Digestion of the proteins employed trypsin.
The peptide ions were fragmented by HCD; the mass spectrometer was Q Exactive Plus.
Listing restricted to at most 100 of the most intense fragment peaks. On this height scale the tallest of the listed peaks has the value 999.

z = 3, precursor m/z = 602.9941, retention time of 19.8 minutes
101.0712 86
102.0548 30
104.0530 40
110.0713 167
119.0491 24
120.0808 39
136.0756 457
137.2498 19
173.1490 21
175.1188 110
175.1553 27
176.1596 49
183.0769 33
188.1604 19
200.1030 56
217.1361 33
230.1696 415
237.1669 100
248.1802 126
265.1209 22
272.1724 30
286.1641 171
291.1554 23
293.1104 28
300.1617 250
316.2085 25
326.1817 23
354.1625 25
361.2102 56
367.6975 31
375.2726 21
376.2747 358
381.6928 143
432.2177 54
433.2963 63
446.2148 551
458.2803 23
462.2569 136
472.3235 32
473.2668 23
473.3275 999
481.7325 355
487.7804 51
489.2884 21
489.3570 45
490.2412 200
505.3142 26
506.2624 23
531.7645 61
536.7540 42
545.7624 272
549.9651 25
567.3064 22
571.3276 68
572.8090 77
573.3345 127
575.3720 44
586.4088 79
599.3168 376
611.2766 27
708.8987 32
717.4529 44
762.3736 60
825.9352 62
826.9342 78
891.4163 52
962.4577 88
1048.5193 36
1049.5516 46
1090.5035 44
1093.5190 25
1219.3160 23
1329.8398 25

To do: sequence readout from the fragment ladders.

For precursor m/z 602.9941 and charge 3+: neutral mass 1805.960 Da.

y ladder as read from the C-terminus, with water plus a proton (19.018) as the base:
y1 376.2747: +357.2569 = K(+229.16)
y2 473.3275: +97.0528 = P
y3 586.4088: +113.0813 = L/I
y4 717.4529: +131.0441 = M
Delta mass, final y ion to intact peptide (MH+): 1089.51 = a gap that this step does not resolve

b ions read from the N-terminal end; the starting point is a proton (1.007):
b1 361.2102: +360.2029 = M with the terminal +229.16
b2 462.2569: +101.0467 = T
b3 599.3168: +137.0599 = H
b4 762.3736: +163.0568 = Y
b5 891.4163: +129.0427 = E
b6 962.4577: +71.0414 = A

Across the two ladders, b 962.4577 to the complement of y 717.4529: 128.06 = Q

The match is (tmt)-MTHYEAQMLPK(tmt) (calculated mass 1805.957 Da). Note that the steps do not separate L from I.

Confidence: 0.99
Peak identities: 473.3275: y2+ | 446.2148: b5++ | 136.0756: imm. Y | 230.1696: tag ion | 599.3168: b3+ | 376.2747: y1+ | 481.7325: b6++ | 545.7624: b7++ | 300.1617: b3++ | 110.0713: imm. H | 381.6928: b4++ | 462.2569: b2+ | 237.1669: y2++ | 962.4577: b6+ | 101.0712: imm. Q | 586.4088: y3+ | 762.3736: b4+ | 200.1030: int(AQ) | 361.2102: b1+ | 891.4163: b5+ | 717.4529: y4+ | 536.7540: b7-H2O++ | 104.0530: imm. M | 102.0548: imm. E | 293.1104: int(YE) | 611.2766: b8++ | 291.1554: b3-H2O++